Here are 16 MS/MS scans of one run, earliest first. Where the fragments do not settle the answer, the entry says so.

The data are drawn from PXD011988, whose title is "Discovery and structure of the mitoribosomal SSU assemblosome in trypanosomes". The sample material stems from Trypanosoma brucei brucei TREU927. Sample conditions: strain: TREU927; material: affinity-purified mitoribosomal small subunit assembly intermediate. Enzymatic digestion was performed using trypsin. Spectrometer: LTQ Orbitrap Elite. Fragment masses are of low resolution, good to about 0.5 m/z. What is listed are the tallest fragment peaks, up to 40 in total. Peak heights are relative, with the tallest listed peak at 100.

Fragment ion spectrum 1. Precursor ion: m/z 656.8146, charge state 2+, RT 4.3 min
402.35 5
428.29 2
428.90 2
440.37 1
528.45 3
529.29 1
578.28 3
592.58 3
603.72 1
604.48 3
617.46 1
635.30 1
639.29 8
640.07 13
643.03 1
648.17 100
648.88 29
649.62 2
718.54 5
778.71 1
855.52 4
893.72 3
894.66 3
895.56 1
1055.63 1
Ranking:
1. QESIHNSN(+0.98)NIR [very likely]
2. QESIHN(+0.98)SNNIR [long shot]
Positional isomers that this scan does not fully resolve.
Ion assignments (best match): y3 at 402.35, y7++ at 428.29, y9++ at 528.45, b5-NH3 at 578.28, y5 at 604.48, precursor-H2O++ at 648.17, y6 at 718.54, y7 at 855.52

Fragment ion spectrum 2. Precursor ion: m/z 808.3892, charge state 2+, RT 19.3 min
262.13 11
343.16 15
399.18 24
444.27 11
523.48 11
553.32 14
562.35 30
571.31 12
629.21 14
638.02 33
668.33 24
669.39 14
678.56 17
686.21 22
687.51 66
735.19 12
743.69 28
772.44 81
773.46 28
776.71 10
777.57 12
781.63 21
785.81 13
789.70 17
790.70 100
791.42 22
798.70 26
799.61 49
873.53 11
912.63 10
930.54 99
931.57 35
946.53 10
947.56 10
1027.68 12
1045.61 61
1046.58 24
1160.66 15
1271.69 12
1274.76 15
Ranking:
1. EIVNDN(+0.98)GTPLYHSR [near certain]
Ion assignments: y2 at 262.13, y3 at 399.18, y9++ at 523.48, b5-H2O at 553.32, y4 at 562.35, b5 at 571.31, y11++ at 638.02, b6-H2O at 668.33, b6 at 686.21, y12++ at 687.51, y6 at 772.44, y6 isotope at 773.46, precursor-H2O++ at 799.61, y7 at 873.53, y8-H2O at 912.63, y8 at 930.54, y8 isotope at 931.57, y9 at 1045.61, y9 isotope at 1046.58, y10 at 1160.66, y11 at 1274.76

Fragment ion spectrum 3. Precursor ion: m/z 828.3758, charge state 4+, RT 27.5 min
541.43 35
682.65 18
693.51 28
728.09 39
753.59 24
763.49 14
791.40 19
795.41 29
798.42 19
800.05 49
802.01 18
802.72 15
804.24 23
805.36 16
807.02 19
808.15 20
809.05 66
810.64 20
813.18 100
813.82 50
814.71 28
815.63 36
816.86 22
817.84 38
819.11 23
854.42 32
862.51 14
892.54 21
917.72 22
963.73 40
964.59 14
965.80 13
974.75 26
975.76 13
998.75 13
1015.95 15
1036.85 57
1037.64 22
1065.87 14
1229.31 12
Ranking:
1. DRGVLPDTPTETADVDKDPTTSDGSVHYDGK with a sodium ion in place of a proton (+21.982 Da); the site is not settled [toss-up]
Ion assignments: b5 at 541.43, y13++ or b19+++ at 682.65, b7 at 753.59, y15++ at 804.24, b8 at 854.42, y8 at 862.51, b18++ at 974.75, b29+++ at 1036.85, y20++ or y30+++ at 1065.87, y23++ at 1229.31

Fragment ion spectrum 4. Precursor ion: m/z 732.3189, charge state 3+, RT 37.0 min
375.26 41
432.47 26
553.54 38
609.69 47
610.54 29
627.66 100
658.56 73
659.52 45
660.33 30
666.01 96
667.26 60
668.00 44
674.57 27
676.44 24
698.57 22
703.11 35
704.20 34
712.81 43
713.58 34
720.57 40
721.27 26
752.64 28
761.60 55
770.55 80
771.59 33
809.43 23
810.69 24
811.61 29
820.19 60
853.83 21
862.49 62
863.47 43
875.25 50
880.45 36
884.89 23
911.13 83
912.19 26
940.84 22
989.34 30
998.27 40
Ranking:
1. AEDLQVDAPLQDGEGEDTVR and a calcium ion in place of two protons (+37.947 Da), position not fixed by the fragments [very likely]
Ion assignments: y3 at 375.26, y10++ at 553.54, y11++ or b11++ at 609.69, y12++ at 658.56, b12++ at 667.26, y6 at 676.44, y14++ at 770.55, b7 at 809.43, y15++ at 820.19, b16++ at 853.83, y8 at 862.49, y8 isotope at 863.47, b8 at 880.45, b17++ at 911.13, y17++ at 940.84, y18++ at 998.27

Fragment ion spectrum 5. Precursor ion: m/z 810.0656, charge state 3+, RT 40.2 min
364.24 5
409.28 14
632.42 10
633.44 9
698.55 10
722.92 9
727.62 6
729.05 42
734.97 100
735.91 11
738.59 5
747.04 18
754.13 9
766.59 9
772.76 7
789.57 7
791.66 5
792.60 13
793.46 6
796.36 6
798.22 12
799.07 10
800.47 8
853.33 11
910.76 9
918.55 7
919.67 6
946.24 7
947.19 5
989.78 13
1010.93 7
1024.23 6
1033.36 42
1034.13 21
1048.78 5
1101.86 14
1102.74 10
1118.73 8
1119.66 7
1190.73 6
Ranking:
1. IIHSSADLVPGGSIHDPVSDFSR, carrying a sodium ion in place of a proton (+21.982 Da) at an undetermined site [very likely]
Ion assignments: b3 at 364.24, y3 at 409.28, y11-H2O++ at 632.42, y13++ at 698.55, y21+++ at 734.97, y14++ at 747.04, y22+++ at 772.76, b16-H2O++ at 791.66, y15++ at 796.36, b16++ at 800.47, y16++ at 853.33, y17++ at 910.76, b9-H2O at 918.55, y18++ at 946.24, y19++ at 989.78, y20-H2O++ at 1024.23, y20++ at 1033.36, y21++ at 1101.86, b22-H2O++ at 1118.73

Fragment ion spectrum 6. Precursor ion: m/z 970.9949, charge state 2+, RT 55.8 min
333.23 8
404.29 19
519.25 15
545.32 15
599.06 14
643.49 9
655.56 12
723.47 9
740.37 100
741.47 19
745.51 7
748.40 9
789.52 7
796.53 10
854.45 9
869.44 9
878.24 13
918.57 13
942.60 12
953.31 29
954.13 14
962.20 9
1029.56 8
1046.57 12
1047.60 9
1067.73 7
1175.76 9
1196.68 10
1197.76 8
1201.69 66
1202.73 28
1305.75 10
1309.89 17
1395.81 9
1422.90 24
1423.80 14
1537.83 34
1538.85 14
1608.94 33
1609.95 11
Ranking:
1. RGPSGLGN(+0.98)NVNELIDAWK [near certain]
Ion assignments: y2 at 333.23, y3 at 404.29, y4 at 519.25, b12++ at 599.06, b13++ at 655.56, b8-NH3 at 723.47, b8 at 740.37, b8 isotope at 741.47, y6 at 745.51, b9 at 854.45, b10 at 953.31, b10 isotope at 954.13, precursor-H2O++ at 962.20, b11 at 1067.73, b12 at 1196.68, b12 isotope at 1197.76, y10 at 1201.69, y10 isotope at 1202.73, b13 at 1309.89, b14 at 1422.90, b14 isotope at 1423.80, b15 at 1537.83, b15 isotope at 1538.85, b16 at 1608.94, b16 isotope at 1609.95

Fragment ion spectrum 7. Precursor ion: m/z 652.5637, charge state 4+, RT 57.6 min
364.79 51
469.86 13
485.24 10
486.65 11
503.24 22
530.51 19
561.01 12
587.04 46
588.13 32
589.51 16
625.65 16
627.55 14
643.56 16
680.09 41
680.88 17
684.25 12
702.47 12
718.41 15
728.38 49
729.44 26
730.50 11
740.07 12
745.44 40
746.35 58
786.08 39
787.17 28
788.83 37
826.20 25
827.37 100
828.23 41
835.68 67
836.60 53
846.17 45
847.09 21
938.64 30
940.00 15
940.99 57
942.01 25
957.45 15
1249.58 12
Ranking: not identified

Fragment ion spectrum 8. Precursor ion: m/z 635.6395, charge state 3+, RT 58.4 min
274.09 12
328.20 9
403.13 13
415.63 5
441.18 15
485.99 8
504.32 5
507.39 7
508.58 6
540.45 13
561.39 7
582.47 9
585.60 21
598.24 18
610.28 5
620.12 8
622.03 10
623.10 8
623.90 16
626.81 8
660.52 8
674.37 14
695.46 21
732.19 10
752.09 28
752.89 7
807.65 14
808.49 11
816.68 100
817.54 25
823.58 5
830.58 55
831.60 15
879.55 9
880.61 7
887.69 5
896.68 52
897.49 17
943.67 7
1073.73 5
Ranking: no reliable match

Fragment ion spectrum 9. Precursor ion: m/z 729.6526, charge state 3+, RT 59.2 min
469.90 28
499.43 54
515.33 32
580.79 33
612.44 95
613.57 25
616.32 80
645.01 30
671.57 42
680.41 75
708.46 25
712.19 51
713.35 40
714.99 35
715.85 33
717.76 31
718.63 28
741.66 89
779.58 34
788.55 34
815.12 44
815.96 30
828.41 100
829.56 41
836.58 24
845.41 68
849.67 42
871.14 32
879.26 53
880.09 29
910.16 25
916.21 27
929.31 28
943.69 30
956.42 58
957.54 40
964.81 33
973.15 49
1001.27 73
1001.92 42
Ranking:
1. DADEQFGDEMAGASELPAALK, carrying a sodium ion in place of a proton (+21.982 Da) at an undetermined site [toss-up]
Ion assignments: y10-H2O++ at 469.90, y5 at 499.43, b10++ at 580.79, y6 at 612.44, y6 isotope at 613.57, b11++ at 616.32, b13++ at 680.41, y15++ or y7 at 741.66, b15++ at 788.55, y16++ at 815.12, y8 at 828.41, y8 isotope at 829.56, y17++ at 879.26, b18++ at 929.31, y18++ at 943.69, y10 at 956.42, y10 isotope at 957.54, b19++ at 964.81, y19++ at 1001.27

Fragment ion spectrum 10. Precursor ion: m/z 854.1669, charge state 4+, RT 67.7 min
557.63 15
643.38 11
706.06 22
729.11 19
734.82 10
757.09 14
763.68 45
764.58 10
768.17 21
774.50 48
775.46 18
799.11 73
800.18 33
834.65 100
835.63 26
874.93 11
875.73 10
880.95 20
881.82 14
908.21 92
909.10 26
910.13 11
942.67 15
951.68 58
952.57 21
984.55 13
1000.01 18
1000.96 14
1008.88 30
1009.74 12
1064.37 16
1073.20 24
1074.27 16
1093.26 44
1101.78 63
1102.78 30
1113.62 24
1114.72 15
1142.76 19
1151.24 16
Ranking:
1. IRELMMPLEVGENSFAAN(+0.98)GQATHGNLFYFR [likely]
2. IRELMMPLEVGENSFAANGQATHGN(+0.98)LFYFR [long shot]
Positional isomers that this scan does not fully resolve.
Ion assignments (best match): b9++ at 557.63, b5 at 643.38, y12++ at 706.06, b13++ at 757.09, y13++ at 763.68, b6 at 774.50, b6 isotope at 775.46, y14++ at 799.11, y15++ at 834.65, y24+++ at 880.95, y16++ at 908.21, y17++ at 951.68, b8 at 984.55, y18++ at 1008.88, y19++ at 1073.20, y20++ at 1101.78, b9 at 1113.62, b9 isotope at 1114.72, y21++ at 1151.24

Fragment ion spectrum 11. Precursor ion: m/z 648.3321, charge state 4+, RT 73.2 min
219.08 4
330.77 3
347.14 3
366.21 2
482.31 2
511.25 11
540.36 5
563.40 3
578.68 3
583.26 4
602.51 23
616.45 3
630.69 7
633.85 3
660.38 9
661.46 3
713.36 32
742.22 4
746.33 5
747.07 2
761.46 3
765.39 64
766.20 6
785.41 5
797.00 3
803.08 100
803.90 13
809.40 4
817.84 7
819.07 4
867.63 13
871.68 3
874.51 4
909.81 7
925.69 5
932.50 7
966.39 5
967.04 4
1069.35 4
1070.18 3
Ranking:
1. ALIGVPEHISFTDLASQLPPSFGR + a potassium ion in place of a proton (+37.956 Da) (site open) [toss-up]
Ion assignments: y6++ at 330.77, y5 at 563.40, y6 at 660.38, y6 isotope at 661.46, y19+++ at 713.36, y21+++ at 765.39, y22+++ at 803.08

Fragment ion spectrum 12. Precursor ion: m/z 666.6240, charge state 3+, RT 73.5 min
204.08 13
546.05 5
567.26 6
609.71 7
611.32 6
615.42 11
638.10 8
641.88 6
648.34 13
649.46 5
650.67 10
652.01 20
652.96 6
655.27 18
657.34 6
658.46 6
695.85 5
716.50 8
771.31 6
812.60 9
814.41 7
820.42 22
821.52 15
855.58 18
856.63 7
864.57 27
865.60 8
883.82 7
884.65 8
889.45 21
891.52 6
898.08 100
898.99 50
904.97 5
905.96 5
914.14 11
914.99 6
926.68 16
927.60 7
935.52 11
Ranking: none found

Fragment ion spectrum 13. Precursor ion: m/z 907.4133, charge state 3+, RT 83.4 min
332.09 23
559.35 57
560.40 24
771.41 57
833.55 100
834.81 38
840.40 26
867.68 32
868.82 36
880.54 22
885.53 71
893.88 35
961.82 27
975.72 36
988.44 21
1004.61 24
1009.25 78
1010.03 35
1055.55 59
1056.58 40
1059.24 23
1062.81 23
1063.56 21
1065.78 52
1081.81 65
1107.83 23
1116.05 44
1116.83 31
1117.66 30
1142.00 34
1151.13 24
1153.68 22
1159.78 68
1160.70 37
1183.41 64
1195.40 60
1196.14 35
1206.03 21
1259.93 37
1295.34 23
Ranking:
1. MAEASTLGSLFEQFDAVNPDAALER and a potassium ion in place of a proton (+37.956 Da), position not fixed by the fragments [very likely]
Ion assignments: b3 at 332.09, y5 at 559.35, y5 isotope at 560.40, y7 at 771.41, b15++ at 833.55, b16++ at 868.82, y15++ at 880.54, y8 at 885.53, b18++ at 975.72, y18++ at 1009.25, y10 at 1055.55, y10 isotope at 1056.58, y19++ at 1065.78, b20++ at 1081.81, y20++ at 1116.05, y11-NH3 at 1153.68, y21++ at 1159.78, y22++ at 1195.40, y23++ at 1259.93, y24++ at 1295.34

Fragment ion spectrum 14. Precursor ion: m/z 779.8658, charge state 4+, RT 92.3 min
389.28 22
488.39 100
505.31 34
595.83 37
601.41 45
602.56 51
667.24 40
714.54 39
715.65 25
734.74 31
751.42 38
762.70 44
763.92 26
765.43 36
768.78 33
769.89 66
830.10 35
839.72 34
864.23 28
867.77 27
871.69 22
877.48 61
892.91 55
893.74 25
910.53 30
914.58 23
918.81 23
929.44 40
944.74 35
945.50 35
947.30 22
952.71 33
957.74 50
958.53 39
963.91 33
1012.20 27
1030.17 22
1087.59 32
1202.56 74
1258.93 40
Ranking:
1. FMADHTLQC(+57.02)VEPEFEC(+57.02)WEALLVTLR with a sodium ion in place of a proton (+21.982 Da) (unlocalised) [very likely]
Ion assignments: y3 at 389.28, y4 at 488.39, y5 at 601.41, b10++ at 602.56, y6 at 714.54, y12++ at 768.78, b14++ at 864.23, y14++ at 892.91, y8 at 914.58, y15++ at 957.74, b20++ at 1258.93

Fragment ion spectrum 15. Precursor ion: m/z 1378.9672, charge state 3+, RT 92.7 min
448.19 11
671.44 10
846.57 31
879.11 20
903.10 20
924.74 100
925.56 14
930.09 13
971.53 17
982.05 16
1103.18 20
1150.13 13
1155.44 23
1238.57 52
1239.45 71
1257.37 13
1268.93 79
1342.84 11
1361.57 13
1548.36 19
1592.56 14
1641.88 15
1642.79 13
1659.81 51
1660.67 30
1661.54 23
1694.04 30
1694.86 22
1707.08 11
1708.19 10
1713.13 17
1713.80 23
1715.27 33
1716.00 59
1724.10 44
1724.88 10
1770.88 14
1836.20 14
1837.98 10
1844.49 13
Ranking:
1. ESDMLIPMSELLYDAAELEDSGEVGEVTSRPTAELC(+57.02)R with a sodium ion in place of a proton (+21.982 Da) (unlocalised) [toss-up]
Ion assignments: y3 at 448.19, b6-H2O at 671.44, y7 at 846.57, y17++ at 924.74, y18++ at 982.05, y20++ at 1103.18, b10 at 1155.44, y23++ at 1238.57, y34+++ at 1268.93, b14-H2O at 1641.88, b14-H2O isotope at 1642.79, b14 at 1659.81, b14 isotope at 1660.67, b31++ at 1694.04, y31++ at 1724.10, b33-H2O++ at 1770.88, b34++ at 1844.49

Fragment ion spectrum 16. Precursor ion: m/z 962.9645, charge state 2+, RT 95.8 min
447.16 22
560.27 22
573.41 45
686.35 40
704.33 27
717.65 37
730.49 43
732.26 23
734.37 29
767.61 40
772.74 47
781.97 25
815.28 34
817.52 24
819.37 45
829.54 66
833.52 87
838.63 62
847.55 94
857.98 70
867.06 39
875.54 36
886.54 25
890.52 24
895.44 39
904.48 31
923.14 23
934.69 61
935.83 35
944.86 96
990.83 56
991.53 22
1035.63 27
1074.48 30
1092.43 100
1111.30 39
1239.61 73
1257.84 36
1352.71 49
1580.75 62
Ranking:
1. DKEAMEN(+0.98)ATTFLDLLGGV [near certain]
Ion assignments: y6 at 573.41, y7 or b6-H2O at 686.35, b6 at 704.33, b13++ at 734.37, b14-H2O++ at 781.97, b7 at 819.37, y8 at 833.52, b15++ at 847.55, b8 at 890.52, b17++ at 904.48, y9 at 934.69, y9 isotope at 935.83, b9 at 991.53, y10 at 1035.63, b10-H2O at 1074.48, b10 at 1092.43, b11 at 1239.61, b12 at 1352.71, b14 at 1580.75